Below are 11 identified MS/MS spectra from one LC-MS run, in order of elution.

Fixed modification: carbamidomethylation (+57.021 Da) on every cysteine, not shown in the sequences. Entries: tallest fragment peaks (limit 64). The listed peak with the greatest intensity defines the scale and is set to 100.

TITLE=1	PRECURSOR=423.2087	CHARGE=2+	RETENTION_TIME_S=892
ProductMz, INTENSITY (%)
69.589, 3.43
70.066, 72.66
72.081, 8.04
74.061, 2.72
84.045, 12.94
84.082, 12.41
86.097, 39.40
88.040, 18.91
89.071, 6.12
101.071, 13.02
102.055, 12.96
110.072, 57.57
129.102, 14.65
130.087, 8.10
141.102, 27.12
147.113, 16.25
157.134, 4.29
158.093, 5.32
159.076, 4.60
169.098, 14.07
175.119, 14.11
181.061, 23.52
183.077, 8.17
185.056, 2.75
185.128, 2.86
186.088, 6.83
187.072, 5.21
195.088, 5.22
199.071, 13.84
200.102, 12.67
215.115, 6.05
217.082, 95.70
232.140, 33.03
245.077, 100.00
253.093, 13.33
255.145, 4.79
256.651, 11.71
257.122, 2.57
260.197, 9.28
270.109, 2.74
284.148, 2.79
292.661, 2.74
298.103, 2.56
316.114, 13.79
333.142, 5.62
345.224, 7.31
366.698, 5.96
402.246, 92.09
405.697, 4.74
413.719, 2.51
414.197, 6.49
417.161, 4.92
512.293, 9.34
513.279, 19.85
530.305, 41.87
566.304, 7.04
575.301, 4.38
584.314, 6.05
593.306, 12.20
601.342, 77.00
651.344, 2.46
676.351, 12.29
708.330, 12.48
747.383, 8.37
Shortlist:
1. DEAQGIGR: 0.99
Monoisotopic mass: 844.4039 Da; Share of listed intensity explained: 58%; Cleavages seen: 6 of 7
Fragment assignments: immonium E-H2O = 84.045 | immonium L/I = 86.097 | a1+ = 88.040 | immonium Q = 101.071 | immonium E = 102.055 | y1-NH3+ = 158.093 | y1+ = 175.119 | internal QG = 186.088 | internal AQ = 200.102 | y2-NH3+ = 215.115 | a2+ = 217.082 | y2+ = 232.140 | b2+ = 245.077 | y6-NH3++ = 292.661 | b3-H2O+ = 298.103 | b3+ = 316.114 | y3+ = 345.224 | y4+ = 402.246 | y5-NH3+ = 513.279 | y5+ = 530.305 | y6-NH3+ = 584.314 | y6+ = 601.342

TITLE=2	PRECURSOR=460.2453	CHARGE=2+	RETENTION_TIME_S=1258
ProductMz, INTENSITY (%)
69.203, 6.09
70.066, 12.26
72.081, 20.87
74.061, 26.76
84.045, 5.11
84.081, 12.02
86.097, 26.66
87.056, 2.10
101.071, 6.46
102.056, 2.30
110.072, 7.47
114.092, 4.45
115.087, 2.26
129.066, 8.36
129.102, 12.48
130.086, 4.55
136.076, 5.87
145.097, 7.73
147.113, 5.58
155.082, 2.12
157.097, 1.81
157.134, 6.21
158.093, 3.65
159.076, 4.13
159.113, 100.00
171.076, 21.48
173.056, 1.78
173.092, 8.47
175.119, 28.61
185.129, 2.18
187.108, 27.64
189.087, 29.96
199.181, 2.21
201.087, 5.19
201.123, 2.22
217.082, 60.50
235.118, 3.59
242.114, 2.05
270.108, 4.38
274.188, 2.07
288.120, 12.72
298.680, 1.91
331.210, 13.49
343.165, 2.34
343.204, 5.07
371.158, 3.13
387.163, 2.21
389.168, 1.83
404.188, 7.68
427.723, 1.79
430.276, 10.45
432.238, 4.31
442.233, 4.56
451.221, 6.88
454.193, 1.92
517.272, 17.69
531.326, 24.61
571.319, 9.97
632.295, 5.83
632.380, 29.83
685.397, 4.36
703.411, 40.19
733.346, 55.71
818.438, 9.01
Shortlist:
1. TDATTVGVR: 0.99
Monoisotopic mass: 918.4771 Da; Share of listed intensity explained: 43%; Cleavages seen: 8 of 8
Fragment assignments: immonium V = 72.081 | a1+ = 74.061 | internal VG-CO = 129.102 | internal AT-CO = 145.097 | internal AT-H2O = 155.082 | internal VG = 157.097 | y1-NH3+ = 158.093 | internal AT = 173.092 | y1+ = 175.119 | a2+ = 189.087 | internal TV = 201.123 | b2+ = 217.082 | b3-H2O+ = 270.108 | y2+ = 274.188 | b3+ = 288.120 | y3+ = 331.210 | y7-H2O++ = 343.204 | b4-H2O+ = 371.158 | b4+ = 389.168 | y4+ = 430.276 | y5+ = 531.326 | y7-H2O+ = 685.397 | y7+ = 703.411 | y8+ = 818.438

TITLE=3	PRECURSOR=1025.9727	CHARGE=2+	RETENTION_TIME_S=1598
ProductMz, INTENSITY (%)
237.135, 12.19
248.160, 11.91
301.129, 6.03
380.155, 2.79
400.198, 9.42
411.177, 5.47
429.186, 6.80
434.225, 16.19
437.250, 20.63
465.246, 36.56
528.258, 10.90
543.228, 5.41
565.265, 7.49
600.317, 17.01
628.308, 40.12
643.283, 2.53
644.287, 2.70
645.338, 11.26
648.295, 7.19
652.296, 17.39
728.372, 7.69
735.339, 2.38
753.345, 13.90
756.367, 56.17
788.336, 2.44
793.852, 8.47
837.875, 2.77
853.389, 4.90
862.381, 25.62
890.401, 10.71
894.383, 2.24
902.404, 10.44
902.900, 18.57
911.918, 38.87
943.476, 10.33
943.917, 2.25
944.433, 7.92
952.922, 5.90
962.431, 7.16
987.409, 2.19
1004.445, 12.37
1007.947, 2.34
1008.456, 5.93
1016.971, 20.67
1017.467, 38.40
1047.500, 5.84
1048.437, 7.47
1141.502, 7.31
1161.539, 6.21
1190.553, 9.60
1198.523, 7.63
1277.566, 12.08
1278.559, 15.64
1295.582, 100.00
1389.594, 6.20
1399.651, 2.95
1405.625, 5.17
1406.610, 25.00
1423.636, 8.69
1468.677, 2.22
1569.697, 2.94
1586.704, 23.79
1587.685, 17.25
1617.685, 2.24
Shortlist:
1. LDVHYQPGHNHTSMGETK: 0.99
Monoisotopic mass: 2049.9327 Da; Share of listed intensity explained: 86%; Cleavages seen: 16 of 17
Fragment assignments: internal VH = 237.135 | y2+ = 248.160 | internal HY = 301.129 | internal VHY = 400.198 | internal HYQ = 429.186 | y4+ = 434.225 | a4+ = 437.250 | b4+ = 465.246 | internal VHYQ = 528.258 | y5+ = 565.265 | a5+ = 600.317 | b5+ = 628.308 | internal PGHNHT = 644.287 | y12++ = 648.295 | y6+ = 652.296 | a6+ = 728.372 | y7-H2O+ = 735.339 | y7+ = 753.345 | b6+ = 756.367 | y14++ = 793.852 | b15++ = 837.875 | y15++ = 862.381 | y8+ = 890.401 | b16++ = 902.404 | b16++ iso1 = 902.900 | y16++ = 911.918 | b17-H2O++ = 943.917 | b17++ = 952.922 | y9+ = 1004.445 | parent-H2O++ = 1016.971 | parent-NH3++ = 1017.467 | b9+ = 1047.500 | y10+ = 1141.502 | b10+ = 1161.539 | y11+ = 1198.523 | y12-H2O+ = 1277.566 | y12-NH3+ = 1278.559 | y12+ = 1295.582 | b12+ = 1399.651 | y13-H2O+ = 1405.625 | y13-NH3+ = 1406.610 | y13+ = 1423.636 | b13-H2O+ = 1468.677 | y14+ = 1586.704

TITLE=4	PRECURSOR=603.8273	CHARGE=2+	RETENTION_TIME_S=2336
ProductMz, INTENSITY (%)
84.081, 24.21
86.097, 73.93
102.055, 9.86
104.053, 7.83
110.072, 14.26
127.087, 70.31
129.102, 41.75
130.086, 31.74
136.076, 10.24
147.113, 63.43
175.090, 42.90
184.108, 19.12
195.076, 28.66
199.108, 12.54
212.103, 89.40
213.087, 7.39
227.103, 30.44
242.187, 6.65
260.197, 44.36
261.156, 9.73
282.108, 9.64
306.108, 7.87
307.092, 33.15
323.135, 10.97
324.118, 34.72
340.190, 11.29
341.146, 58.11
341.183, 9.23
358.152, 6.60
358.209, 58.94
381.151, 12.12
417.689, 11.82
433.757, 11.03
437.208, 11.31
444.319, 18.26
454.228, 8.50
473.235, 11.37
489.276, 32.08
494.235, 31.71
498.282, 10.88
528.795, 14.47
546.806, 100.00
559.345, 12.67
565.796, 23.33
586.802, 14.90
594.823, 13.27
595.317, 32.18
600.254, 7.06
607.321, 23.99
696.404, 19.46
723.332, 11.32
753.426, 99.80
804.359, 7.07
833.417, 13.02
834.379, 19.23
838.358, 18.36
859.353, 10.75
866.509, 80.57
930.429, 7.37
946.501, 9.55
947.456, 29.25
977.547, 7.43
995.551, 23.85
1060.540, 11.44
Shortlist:
1. NPEIGHDAILK: 0.99
Monoisotopic mass: 1205.6404 Da; Share of listed intensity explained: 71%; Cleavages seen: 10 of 10
Fragment assignments: immonium K-NH3 = 84.081 | immonium L/I = 86.097 | immonium E = 102.055 | immonium H = 110.072 | y1-H2O+ = 129.102 | y1-NH3+ = 130.086 | y1+ = 147.113 | a2+ = 184.108 | b2-NH3+ = 195.076 | internal PE-CO = 199.108 | b2+ = 212.103 | internal PE = 227.103 | y2-H2O+ = 242.187 | y2+ = 260.197 | b3-H2O+ = 323.135 | b3-NH3+ = 324.118 | y6-NH3++ = 340.190 | b3+ = 341.146 | internal GHDA = 381.151 | b8++ = 417.689 | y8++ = 433.757 | b4-NH3+ = 437.208 | y4+ = 444.319 | b4+ = 454.228 | y9-H2O++ = 489.276 | y9++ = 498.282 | y10++ = 546.806 | y5+ = 559.345 | parent-H2O++ = 594.823 | parent-NH3++ = 595.317 | y6+ = 696.404 | y7+ = 753.426 | b8+ = 834.379 | y8+ = 866.509 | b9-NH3+ = 930.429 | b9+ = 947.456 | y9-H2O+ = 977.547 | y9+ = 995.551 | b10+ = 1060.540

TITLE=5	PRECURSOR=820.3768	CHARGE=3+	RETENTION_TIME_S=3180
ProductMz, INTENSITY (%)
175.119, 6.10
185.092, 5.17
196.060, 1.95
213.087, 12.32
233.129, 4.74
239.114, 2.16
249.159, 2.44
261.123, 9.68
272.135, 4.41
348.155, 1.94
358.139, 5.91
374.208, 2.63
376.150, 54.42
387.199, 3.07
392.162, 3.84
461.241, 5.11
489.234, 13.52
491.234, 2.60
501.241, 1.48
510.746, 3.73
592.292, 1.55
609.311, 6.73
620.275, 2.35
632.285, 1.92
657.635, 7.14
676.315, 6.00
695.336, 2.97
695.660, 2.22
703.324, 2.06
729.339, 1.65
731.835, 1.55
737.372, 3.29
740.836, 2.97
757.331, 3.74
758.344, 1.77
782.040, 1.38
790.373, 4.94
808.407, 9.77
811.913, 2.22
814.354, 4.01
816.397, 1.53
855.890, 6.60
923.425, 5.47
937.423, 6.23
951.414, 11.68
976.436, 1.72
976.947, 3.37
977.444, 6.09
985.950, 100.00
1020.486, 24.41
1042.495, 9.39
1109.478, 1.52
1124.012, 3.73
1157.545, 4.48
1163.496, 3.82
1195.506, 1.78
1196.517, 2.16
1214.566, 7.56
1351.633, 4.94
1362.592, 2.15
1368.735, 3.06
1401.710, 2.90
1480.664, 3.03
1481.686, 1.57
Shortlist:
1. DPYLPYMVEHGHPDAGAPAHER: 0.99
Monoisotopic mass: 2458.1124 Da; Share of listed intensity explained: 82%; Cleavages seen: 17 of 21
Fragment assignments: y1+ = 175.119 | a2+ = 185.092 | b2+ = 213.087 | internal PY-CO = 233.129 | internal PY = 261.123 | a3+ = 348.155 | b3-H2O+ = 358.139 | internal PYL = 374.208 | b3+ = 376.150 | internal PYM = 392.162 | a4+ = 461.241 | b4+ = 489.234 | internal PYMV = 491.234 | y10++ = 510.746 | y5+ = 609.311 | internal PYMVE = 620.275 | y13++ = 676.315 | y14-H2O++ = 731.835 | y7+ = 737.372 | y14++ = 740.836 | internal PYMVEH = 757.331 | y21+++ = 782.040 | y15++ = 790.373 | y8+ = 808.407 | y16++ = 855.890 | y9+ = 923.425 | y17++ = 937.423 | y18-H2O++ = 976.947 | y18-NH3++ = 977.444 | y18++ = 985.950 | y10+ = 1020.486 | y19++ = 1042.495 | y11+ = 1157.545 | y12+ = 1214.566 | y13+ = 1351.633 | y14+ = 1480.664

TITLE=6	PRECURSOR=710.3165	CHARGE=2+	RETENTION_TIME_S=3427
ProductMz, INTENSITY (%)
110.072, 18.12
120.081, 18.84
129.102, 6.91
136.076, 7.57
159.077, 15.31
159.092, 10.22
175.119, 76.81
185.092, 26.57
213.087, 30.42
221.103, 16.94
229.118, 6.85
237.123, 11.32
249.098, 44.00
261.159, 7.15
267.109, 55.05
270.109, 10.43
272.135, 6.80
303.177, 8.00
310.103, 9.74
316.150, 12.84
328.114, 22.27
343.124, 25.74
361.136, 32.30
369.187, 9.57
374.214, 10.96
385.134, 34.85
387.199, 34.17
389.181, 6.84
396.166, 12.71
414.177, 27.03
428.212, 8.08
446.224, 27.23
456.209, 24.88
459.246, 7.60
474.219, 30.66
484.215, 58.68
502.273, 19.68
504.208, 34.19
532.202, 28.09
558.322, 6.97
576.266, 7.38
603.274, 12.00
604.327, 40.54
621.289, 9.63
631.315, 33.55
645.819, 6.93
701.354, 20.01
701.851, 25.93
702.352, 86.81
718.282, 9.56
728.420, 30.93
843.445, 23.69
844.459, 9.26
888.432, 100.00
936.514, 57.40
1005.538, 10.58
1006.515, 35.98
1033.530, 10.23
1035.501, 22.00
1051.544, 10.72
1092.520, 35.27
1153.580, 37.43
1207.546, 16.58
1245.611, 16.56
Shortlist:
1. DPDGFWAEQAQR: 0.99
Monoisotopic mass: 1418.6215 Da; Share of listed intensity explained: 42%; Cleavages seen: 10 of 11
Fragment assignments: immonium F = 120.081 | immonium W = 159.092 | y1+ = 175.119 | a2+ = 185.092 | b2+ = 213.087 | internal PDG = 270.109 | y2+ = 303.177 | b3-H2O+ = 310.103 | b3+ = 328.114 | y3+ = 374.214 | b4+ = 385.134 | y4+ = 502.273 | a5+ = 504.208 | b5+ = 532.202 | y5+ = 631.315 | y6+ = 702.352 | b6+ = 718.282 | y7+ = 888.432 | y8+ = 1035.501 | y9+ = 1092.520 | y10+ = 1207.546
Probable second peptide in the scan: EHFYDGIVFHR (2+, m/z 710.34): b2+ = 267.109 | b3+ = 414.177 | y3+ = 459.246 | y6+ = 728.420 | y7+ = 843.445 | y8+ = 1006.515 | y9+ = 1153.580

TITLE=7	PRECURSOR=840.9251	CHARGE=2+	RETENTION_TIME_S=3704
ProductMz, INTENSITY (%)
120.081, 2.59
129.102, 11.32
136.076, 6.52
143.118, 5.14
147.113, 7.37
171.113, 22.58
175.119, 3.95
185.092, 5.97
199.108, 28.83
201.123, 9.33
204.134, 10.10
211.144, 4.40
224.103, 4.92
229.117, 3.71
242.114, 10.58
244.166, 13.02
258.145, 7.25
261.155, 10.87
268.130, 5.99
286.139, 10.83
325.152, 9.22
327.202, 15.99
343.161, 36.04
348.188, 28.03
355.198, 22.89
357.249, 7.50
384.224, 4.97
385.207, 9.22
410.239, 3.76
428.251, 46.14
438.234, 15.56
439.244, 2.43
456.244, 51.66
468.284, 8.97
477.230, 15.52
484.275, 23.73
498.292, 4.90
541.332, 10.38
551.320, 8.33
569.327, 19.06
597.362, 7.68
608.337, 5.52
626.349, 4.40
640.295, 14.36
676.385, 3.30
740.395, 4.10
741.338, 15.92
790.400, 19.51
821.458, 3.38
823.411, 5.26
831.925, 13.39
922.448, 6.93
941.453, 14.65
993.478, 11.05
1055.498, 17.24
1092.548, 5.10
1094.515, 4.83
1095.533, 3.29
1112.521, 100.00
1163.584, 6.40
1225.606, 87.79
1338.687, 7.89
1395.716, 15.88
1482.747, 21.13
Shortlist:
1. TPSGIIGNVTTYESGGK: 0.99
Monoisotopic mass: 1679.8366 Da; Share of listed intensity explained: 84%; Cleavages seen: 15 of 16
Fragment assignments: y1-H2O+ = 129.102 | immonium Y = 136.076 | y1+ = 147.113 | a2+ = 171.113 | internal PS = 185.092 | b2+ = 199.108 | internal VT = 201.123 | y2+ = 204.134 | internal PSG-H2O = 224.103 | internal PSG = 242.114 | a3+ = 258.145 | y3+ = 261.155 | b3-H2O+ = 268.130 | b3+ = 286.139 | b4-H2O+ = 325.152 | b4+ = 343.161 | y4+ = 348.188 | internal PSGI = 355.198 | internal IGNV = 384.224 | a5+ = 428.251 | b5-H2O+ = 438.234 | b5+ = 456.244 | internal PSGII = 468.284 | y5+ = 477.230 | a6+ = 541.332 | b6-H2O+ = 551.320 | b6+ = 569.327 | b7-H2O+ = 608.337 | b7+ = 626.349 | y6+ = 640.295 | b8+ = 740.395 | y7+ = 741.338 | y16++ = 790.400 | b9-H2O+ = 821.458 | parent-H2O++ = 831.925 | y9+ = 941.453 | y10+ = 1055.498 | y11-H2O+ = 1094.515 | y11+ = 1112.521 | y12+ = 1225.606 | y13+ = 1338.687 | y14+ = 1395.716 | y15+ = 1482.747

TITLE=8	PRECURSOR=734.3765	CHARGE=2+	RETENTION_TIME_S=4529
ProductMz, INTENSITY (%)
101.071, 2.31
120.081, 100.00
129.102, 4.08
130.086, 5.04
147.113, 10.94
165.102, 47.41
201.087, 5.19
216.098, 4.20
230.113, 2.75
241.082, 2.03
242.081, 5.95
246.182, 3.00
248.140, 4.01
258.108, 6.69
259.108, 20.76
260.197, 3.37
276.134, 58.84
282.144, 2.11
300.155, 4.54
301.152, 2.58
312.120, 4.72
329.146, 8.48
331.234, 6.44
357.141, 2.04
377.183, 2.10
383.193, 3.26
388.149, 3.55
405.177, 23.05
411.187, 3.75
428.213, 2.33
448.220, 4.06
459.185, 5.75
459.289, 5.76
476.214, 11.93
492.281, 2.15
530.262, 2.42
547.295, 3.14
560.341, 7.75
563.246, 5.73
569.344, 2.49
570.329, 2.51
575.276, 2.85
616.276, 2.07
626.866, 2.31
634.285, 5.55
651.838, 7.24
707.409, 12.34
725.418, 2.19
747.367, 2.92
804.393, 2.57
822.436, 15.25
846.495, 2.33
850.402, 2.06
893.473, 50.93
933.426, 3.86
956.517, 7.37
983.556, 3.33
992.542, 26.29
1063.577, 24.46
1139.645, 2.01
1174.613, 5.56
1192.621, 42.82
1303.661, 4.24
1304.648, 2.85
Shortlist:
1. FQEAVADFTQAIK: 0.99
Monoisotopic mass: 1466.7405 Da; Share of listed intensity explained: 78%; Cleavages seen: 11 of 12
Fragment assignments: immonium Q = 101.071 | immonium F = 120.081 | y1-H2O+ = 129.102 | y1-NH3+ = 130.086 | y1+ = 147.113 | internal EA = 201.087 | internal TQ = 230.113 | a2+ = 248.140 | internal QE = 258.108 | b2-NH3+ = 259.108 | y2+ = 260.197 | b2+ = 276.134 | internal EAV-H2O = 282.144 | internal EAV = 300.155 | internal TQA = 301.152 | internal QEA = 329.146 | y3+ = 331.234 | a3+ = 377.183 | b3-NH3+ = 388.149 | b3+ = 405.177 | internal QEAV = 428.213 | a4+ = 448.220 | b4-NH3+ = 459.185 | y4+ = 459.289 | b4+ = 476.214 | y5+ = 560.341 | y12-H2O++ = 651.838 | y6+ = 707.409 | y7+ = 822.436 | y8+ = 893.473 | y9+ = 992.542 | y10+ = 1063.577 | y11-H2O+ = 1174.613 | y11+ = 1192.621 | y12-NH3+ = 1303.661

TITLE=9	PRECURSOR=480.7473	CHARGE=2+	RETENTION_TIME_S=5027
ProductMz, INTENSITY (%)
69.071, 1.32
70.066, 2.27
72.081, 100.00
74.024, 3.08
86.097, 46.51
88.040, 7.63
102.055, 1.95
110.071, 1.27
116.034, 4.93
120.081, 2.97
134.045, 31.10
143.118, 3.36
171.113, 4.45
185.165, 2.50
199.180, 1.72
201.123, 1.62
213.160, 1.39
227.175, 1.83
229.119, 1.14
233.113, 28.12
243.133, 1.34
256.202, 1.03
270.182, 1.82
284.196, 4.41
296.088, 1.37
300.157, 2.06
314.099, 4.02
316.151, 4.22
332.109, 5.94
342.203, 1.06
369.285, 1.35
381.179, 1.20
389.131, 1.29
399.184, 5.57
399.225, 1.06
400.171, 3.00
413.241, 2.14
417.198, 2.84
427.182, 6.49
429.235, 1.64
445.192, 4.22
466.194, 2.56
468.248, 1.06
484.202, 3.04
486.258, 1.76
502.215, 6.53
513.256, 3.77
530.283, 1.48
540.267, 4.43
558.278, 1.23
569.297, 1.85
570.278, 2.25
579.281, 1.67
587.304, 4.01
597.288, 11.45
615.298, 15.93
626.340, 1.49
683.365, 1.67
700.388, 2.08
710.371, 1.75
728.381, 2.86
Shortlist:
1. ESDILGIVD: 0.99
Monoisotopic mass: 959.4811 Da; Share of listed intensity explained: 85%; Cleavages seen: 6 of 8
Fragment assignments: immonium V = 72.081 | immonium L/I = 86.097 | immonium D = 88.040 | a1+ = 102.055 | y1-H2O+ = 116.034 | y1+ = 134.045 | internal LG-CO = 143.118 | internal LG = 171.113 | internal IV-CO = 185.165 | internal IL-CO = 199.180 | internal DI-CO = 201.123 | internal IV = 213.160 | internal IL = 227.175 | internal DI = 229.119 | y2+ = 233.113 | internal GIV = 270.182 | internal ILG = 284.196 | b3-H2O+ = 314.099 | internal SDI = 316.151 | b3+ = 332.109 | internal DIL = 342.203 | internal DILG = 399.225 | a4+ = 417.198 | b4-H2O+ = 427.182 | internal SDIL = 429.235 | b4+ = 445.192 | a5+ = 530.283 | b5-H2O+ = 540.267 | b5+ = 558.278 | a6+ = 587.304 | b6-H2O+ = 597.288 | b6+ = 615.298 | a7+ = 700.388 | b7-H2O+ = 710.371 | b7+ = 728.381

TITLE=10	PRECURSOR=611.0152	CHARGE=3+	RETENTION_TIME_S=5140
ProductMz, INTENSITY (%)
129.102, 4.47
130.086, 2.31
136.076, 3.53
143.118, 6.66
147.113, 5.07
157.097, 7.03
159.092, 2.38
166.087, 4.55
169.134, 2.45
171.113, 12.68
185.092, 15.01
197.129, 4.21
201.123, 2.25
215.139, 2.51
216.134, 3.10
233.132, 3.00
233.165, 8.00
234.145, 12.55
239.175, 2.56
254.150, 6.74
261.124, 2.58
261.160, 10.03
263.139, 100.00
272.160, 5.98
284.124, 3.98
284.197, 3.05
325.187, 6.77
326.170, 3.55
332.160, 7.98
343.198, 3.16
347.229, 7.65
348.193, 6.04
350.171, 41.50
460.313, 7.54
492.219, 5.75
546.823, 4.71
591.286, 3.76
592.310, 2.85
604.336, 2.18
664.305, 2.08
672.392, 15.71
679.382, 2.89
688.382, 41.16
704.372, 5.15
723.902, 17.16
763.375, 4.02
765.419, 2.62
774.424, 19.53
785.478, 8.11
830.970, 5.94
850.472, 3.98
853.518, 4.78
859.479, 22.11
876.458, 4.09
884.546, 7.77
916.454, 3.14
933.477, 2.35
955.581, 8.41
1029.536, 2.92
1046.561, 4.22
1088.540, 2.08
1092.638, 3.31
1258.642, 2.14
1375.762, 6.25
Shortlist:
1. IGLTAPADHAVLPDLLSK: 0.99
Monoisotopic mass: 1830.0251 Da; Share of listed intensity explained: 53%; Cleavages seen: 15 of 17
Fragment assignments: y1-H2O+ = 129.102 | y1-NH3+ = 130.086 | a2+ = 143.118 | y1+ = 147.113 | b2+ = 171.113 | internal LT-H2O = 197.129 | internal LS = 201.123 | internal LT = 215.139 | y2-H2O+ = 216.134 | y2+ = 234.145 | internal GLT-H2O = 254.150 | internal GLT = 272.160 | internal PAD = 284.124 | b3+ = 284.197 | internal LPD = 326.170 | internal GLTA = 343.198 | y3+ = 347.229 | y4+ = 460.313 | internal PADHA = 492.219 | y10++ = 546.823 | internal PADHAV = 591.286 | y11++ = 604.336 | y6+ = 672.392 | y13-H2O++ = 679.382 | y13++ = 688.382 | y14++ = 723.902 | y15-H2O++ = 765.419 | y15++ = 774.424 | y7+ = 785.478 | y16++ = 830.970 | y17-H2O++ = 850.472 | y17++ = 859.479 | b9+ = 876.458 | y8+ = 884.546 | y9+ = 955.581 | b11+ = 1046.561 | y10+ = 1092.638 | y13+ = 1375.762

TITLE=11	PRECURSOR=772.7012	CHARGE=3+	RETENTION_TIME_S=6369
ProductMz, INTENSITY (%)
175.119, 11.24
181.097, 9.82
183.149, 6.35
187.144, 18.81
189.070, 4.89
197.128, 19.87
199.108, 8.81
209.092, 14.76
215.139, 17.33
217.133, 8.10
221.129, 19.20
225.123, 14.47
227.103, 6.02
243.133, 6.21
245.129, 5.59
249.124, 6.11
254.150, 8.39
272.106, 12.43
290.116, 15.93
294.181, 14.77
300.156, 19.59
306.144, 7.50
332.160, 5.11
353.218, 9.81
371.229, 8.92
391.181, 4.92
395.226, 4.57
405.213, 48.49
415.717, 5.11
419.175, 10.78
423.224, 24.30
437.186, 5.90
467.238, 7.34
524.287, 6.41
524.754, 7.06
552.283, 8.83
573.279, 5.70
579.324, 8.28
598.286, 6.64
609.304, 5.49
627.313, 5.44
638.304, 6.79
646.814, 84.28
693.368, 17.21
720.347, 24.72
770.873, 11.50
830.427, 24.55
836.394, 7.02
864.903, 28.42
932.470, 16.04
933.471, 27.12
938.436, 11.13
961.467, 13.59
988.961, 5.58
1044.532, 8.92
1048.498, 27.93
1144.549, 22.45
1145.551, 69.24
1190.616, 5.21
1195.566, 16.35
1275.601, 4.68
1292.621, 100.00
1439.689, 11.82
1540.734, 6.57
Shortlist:
1. EPLTFGMTFPFSMHNYQLR: 0.99
Monoisotopic mass: 2315.0867 Da; Share of listed intensity explained: 70%; Cleavages seen: 15 of 18
Fragment assignments: y1+ = 175.119 | internal LT-CO = 187.144 | internal GM = 189.070 | internal LT-H2O = 197.128 | a2+ = 199.108 | b2-H2O+ = 209.092 | internal LT = 215.139 | internal FP-CO = 217.133 | internal TF-CO = 221.129 | b2+ = 227.103 | internal FP = 245.129 | internal TF = 249.124 | internal GMT-H2O = 272.106 | internal GMT = 290.116 | internal TFG = 306.144 | internal PFS = 332.160 | internal YQL = 405.213 | y6++ = 415.717 | b4-H2O+ = 423.224 | internal TFGM = 437.186 | y8++ = 524.754 | y4+ = 579.324 | y9++ = 598.286 | b6-H2O+ = 627.313 | y10-NH3++ = 638.304 | y10++ = 646.814 | y5+ = 693.368 | y11++ = 720.347 | y12++ = 770.873 | y6+ = 830.427 | y13++ = 836.394 | y14++ = 864.903 | y15++ = 938.436 | y7+ = 961.467 | y16++ = 988.961 | y8+ = 1048.498 | y9+ = 1195.566 | y10-NH3+ = 1275.601 | y10+ = 1292.621 | y11+ = 1439.689 | y12+ = 1540.734

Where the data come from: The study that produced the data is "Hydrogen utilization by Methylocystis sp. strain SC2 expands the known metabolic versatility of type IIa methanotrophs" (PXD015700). The sample under study is from Methylocystis hydrogenophila. enzyme=trypsin. Source instrument: Q Exactive.